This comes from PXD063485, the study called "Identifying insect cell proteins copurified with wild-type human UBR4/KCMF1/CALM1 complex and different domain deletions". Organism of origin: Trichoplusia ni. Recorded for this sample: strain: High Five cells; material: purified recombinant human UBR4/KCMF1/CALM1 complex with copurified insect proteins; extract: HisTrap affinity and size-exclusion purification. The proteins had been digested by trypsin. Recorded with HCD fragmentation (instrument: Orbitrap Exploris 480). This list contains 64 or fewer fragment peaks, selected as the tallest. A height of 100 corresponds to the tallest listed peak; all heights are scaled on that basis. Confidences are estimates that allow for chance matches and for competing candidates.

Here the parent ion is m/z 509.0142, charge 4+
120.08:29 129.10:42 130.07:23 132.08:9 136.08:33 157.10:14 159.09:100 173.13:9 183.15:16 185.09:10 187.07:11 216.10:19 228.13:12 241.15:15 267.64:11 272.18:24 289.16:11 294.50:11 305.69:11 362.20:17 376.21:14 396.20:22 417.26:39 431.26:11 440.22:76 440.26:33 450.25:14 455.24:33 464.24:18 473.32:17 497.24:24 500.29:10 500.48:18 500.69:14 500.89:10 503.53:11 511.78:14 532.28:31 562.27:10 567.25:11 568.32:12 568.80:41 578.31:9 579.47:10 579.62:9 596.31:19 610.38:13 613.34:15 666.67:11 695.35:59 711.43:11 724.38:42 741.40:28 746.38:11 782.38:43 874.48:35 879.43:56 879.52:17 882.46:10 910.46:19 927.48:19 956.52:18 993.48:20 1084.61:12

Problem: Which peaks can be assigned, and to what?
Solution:
  417.26 y3 +NRK
  532.28 y4 +D
  695.35 y5 +Y
  782.38 y6 +S
  879.43 y7 +P
  440.22 y7++
  993.48 y8 +N
  497.24 y8++
  613.34 b5
  741.40 b6 +Q
  927.48 b7 +W
  464.24 b7++
  129.10 y1-H2O
  396.20 b3-NH3
  596.31 b5-NH3
  724.38 b6-NH3
  362.20 b6-H2O++
  910.46 b7-NH3
  455.24 b7-H2O++
  511.78 b8-H2O++
  568.80 b9-H2O++
  157.10 int. PS-CO
  185.09 int. PS
  216.10 int. SQ
  228.13 int. IN
  136.08 Y immonium
  159.09 W immonium

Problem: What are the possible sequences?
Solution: QQRISQWINPSYDNRK, 99%